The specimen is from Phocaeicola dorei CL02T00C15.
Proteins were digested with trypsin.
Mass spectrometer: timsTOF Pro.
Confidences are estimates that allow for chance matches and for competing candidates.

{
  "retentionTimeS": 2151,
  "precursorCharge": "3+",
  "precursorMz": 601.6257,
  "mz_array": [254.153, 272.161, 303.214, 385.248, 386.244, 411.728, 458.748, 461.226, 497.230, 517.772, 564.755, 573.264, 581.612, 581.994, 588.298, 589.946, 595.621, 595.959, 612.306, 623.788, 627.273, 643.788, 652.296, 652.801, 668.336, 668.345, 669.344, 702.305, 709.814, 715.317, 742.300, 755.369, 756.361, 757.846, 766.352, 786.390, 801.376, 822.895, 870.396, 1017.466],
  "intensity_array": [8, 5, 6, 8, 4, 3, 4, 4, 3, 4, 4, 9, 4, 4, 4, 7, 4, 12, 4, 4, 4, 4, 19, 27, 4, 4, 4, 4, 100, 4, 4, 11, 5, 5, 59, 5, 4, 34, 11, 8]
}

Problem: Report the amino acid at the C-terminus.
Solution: K, lysine.

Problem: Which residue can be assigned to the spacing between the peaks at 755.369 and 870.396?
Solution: Here the gap is 115.027, a match for aspartate (D) with its residue mass of 115.027.

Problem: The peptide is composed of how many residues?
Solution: Residue count: 16.

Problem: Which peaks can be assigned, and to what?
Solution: {"y12(2+)": 709.814, "y13(2+)": 766.352, "y14(2+)": 822.895, "y11(2+) 13C": 652.801, "y11(2+)": 652.296, "y7": 870.396, "y6": 755.369, "y9(2+)": 573.264, "b3-18": 254.153, "b4": 385.248, "y8": 1017.466, "y2": 303.214, "y13-17(2+)": 757.846, "b3": 272.161, "b8": 786.390, "y9-17(2+)": 564.755, "y10(2+)": 623.788, "parent-18(3+)": 595.621, "y11-17(2+)": 643.788, "y5": 668.336}

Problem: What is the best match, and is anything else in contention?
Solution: GTLIDGTQFDSSYDRK
Posterior probability: 0.99
Could also be: none found

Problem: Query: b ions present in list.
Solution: b3, b4 and b8.

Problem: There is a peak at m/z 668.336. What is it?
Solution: m/z: 668.336 | Ion: y5 | Description: the last 5 residues (SYDRK), charge 1+

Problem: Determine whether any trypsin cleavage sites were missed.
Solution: 1 left uncut: after R15.